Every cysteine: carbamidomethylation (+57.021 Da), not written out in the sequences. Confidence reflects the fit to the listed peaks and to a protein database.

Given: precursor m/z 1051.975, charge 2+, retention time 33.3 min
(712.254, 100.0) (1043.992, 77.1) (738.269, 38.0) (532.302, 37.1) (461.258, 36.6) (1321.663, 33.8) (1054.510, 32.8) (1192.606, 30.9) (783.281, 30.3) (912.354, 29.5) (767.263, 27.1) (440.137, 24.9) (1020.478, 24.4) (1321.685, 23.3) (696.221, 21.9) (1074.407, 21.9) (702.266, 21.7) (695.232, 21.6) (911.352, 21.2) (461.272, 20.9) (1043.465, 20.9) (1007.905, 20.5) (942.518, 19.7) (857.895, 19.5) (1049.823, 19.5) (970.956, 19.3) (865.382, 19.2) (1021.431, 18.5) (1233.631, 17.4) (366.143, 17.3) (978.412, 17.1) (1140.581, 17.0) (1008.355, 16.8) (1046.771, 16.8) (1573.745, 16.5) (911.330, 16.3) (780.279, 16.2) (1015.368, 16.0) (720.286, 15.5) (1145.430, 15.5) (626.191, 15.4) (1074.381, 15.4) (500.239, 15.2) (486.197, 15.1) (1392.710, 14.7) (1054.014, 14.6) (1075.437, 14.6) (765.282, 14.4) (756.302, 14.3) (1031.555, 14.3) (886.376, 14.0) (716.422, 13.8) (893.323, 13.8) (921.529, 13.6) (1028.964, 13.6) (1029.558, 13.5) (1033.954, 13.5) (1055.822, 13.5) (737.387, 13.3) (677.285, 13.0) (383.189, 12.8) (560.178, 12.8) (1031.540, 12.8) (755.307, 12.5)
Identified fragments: 440.14 = b3, 461.27 = y4, 532.30 = y5, 695.23 = b6-NH3, 712.25 = b6, 716.42 = y7, 765.28 = b7-H2O, 783.28 = b7, 893.32 = b8-H2O, 911.35 = b8, 942.52 = y9, 1029.56 = y10, 1043.47 = precursor-NH3^2, 1074.41 = b9, 1192.61 = y11
Best candidate: YM[Oxidation]ESNAAQYSPEALASVQK
Assignment confidence: highly likely
Formula: C90H139N23O33S
Share of listed intensity explained: 30%
Bonds covered: 9 of 18
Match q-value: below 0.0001
Order not shown by the fragments: Y1-E3, S4-A6, P11-E12, A13-L14, S16-K19

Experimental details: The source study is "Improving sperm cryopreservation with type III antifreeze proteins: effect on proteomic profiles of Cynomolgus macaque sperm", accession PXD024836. The sample: organism: Macaca fascicularis; material: sperm. Peptides were produced with trypsin as the protease. Spectra were acquired on timsTOF Pro.